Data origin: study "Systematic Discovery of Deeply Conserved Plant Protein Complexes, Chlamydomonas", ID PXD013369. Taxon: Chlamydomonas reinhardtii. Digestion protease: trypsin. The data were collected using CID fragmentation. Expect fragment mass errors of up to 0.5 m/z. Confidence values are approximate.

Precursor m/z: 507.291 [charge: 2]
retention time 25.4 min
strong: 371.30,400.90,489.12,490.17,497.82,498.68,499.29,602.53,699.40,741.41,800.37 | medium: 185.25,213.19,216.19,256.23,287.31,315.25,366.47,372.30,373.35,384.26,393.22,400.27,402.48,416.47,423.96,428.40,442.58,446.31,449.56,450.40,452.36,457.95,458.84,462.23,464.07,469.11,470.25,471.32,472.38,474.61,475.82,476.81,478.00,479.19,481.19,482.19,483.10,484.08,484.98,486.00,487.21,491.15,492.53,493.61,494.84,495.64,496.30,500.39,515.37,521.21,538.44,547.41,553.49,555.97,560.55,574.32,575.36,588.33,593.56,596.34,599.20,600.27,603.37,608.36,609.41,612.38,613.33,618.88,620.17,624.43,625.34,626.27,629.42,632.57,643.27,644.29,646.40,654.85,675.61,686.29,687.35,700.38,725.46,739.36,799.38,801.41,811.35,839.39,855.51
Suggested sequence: SAGVSLQPVR (0.99)
Chemical formula: C43H76N14O14; Calculated monoisotopic mass: 1012.5665 Da; Cleavages seen: 7 of 9; Protein's organism: Chlamydomonas reinhardtii; Measured neutral mass: 1012.567 Da
Fragment matches: 371.30 y3, 499.29 y4, 612.38 y5, 699.40 y6, 855.51 y8, 428.40 y8 2+, 216.19 b3, 315.25 b4, 515.37 b6, 643.27 b7, 839.39 b9, 256.23 y2-H2O, 481.19 y4-H2O, 384.26 b5-H2O, 626.27 b7-NH3, 497.82 precursor-H2O 2+, 372.30 y3 M+1, 500.39 y4 M+1, 613.33 y5 M+1, 644.29 b7 M+1, 700.38 y6 M+1